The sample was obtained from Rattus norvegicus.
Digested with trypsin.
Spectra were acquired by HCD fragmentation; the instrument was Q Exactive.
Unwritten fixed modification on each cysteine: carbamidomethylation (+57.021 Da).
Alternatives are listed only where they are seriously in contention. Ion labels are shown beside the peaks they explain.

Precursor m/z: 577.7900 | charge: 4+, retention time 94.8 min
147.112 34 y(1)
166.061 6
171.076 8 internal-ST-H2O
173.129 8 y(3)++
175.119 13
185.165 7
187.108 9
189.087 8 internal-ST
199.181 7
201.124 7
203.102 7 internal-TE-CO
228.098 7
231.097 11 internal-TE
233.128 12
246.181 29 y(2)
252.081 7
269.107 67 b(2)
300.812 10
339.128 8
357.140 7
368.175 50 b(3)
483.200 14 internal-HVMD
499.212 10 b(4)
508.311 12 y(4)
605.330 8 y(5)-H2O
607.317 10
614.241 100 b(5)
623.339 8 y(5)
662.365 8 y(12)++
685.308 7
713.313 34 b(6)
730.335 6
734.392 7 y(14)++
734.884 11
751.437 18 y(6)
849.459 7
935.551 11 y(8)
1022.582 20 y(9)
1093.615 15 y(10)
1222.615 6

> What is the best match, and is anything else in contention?
MHVMDVQGSTEASAIKDYVVK
Probability: 99%

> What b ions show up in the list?
b2, b3, b4, b5 and b6.

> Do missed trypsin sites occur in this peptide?
1; cleavage was missed after K16.